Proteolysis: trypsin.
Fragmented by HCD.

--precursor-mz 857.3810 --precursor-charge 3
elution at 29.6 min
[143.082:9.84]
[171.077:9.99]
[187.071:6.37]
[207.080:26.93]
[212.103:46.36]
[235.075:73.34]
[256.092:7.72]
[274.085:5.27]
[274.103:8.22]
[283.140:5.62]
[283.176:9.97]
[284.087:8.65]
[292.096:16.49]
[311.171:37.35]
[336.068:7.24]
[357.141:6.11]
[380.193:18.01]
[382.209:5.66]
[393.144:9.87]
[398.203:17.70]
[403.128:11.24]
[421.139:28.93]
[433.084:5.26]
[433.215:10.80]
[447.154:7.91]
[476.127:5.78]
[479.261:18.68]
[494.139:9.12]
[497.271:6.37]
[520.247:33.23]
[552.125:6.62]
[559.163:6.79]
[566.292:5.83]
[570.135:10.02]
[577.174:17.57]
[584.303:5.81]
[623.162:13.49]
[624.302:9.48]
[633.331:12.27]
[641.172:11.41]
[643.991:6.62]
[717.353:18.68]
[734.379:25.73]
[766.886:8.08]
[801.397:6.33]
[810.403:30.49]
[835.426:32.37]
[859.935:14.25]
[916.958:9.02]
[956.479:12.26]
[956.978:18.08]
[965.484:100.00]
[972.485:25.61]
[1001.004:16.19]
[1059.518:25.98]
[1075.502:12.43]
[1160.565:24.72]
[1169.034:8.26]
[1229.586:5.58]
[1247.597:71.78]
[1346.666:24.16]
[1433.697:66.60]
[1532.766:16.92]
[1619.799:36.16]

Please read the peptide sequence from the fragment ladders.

Precursor m/z = 857.3810, charge = 3+, neutral mass = 2569.121 Da.

y ions in order from the C-terminus, measured from water plus a proton (19.018):
y(n) 433.215: +414.197 = residues not identified by this step
y(n) 520.247: +87.032 = S
y(n) 633.331: +113.084 = L/I
y(n) 734.379: +101.048 = T
y(n) 835.426: +101.047 = T
y(n) 972.485: +137.059 = H
y(n) 1059.518: +87.033 = S
y(n) 1160.565: +101.047 = T
y(n) 1247.597: +87.032 = S
y(n) 1346.666: +99.069 = V
y(n) 1433.697: +87.031 = S
y(n) 1532.766: +99.069 = V
y(n) 1619.799: +87.033 = S
MH+ exceeds the last y ion by 950.33, corresponding to residues not identified by this step

The b series goes from the N-terminus, and its starting value is a proton (1.007):
b2 235.075: +234.068 = possibly M(+15.99) + S (order not shown)
b3 292.096: +57.021 = G
b4 421.139: +129.043 = E
b5 570.135: +148.996 = C(+45.99)
b6 641.172: +71.037 = A

Between the cleavages of b 641.172 and y 1619.799, by the precursor mass: 310.16 = residues not identified by this step

The steps fix [gap 234.068]GEC(mmts)A[gap 310.16]SVSVSTSHTTLS[gap 414.197], where a mass stands for residues that they leave open. L is written for L/I.

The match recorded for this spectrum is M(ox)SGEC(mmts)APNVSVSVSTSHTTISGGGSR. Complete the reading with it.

M(ox)S accounts for the 234.068 gap (calc. 234.067).
PNV accounts for the 310.16 gap (calc. 310.164).
GGGSR accounts for the 414.197 gap (calc. 414.198).
The whole peptide comes to 2569.121 Da, against 2569.121 measured.

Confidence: almost certain, 99%
Identified fragments:
mz,ion
433.215,y5
520.247,y6
633.331,y7
734.379,y8
835.426,y9
972.485,y10
1059.518,y11
1160.565,y12
1247.597,y13
624.302,y13++
1346.666,y14
1433.697,y15
717.353,y15++
1532.766,y16
766.886,y16++
1619.799,y17
810.403,y17++
859.935,y18++
916.958,y19++
965.484,y20++
1001.004,y21++
1075.502,y22++
235.075,b2
292.096,b3
421.139,b4
570.135,b5
641.172,b6
1229.586,y13-H2O
801.397,y17-H2O++
956.479,y20-H2O++
956.978,y20-NH3++
171.077,b2-CH4SO
274.085,b3-H2O
357.141,b4-CH4SO
403.128,b4-H2O
552.125,b5-H2O
577.174,b6-CH4SO
623.162,b6-H2O
207.080,a2
393.144,a4
187.071,int(GE)
212.103,int(PN)
256.092,int(SGE-H2O)
274.103,int(SGE)
283.140,int(APN)
311.171,int(PNV)
336.068,int(GEC(mmts))
382.209,int(APNV)
398.203,int(PNVS)
497.271,int(PNVSV)
584.303,int(PNVSVS)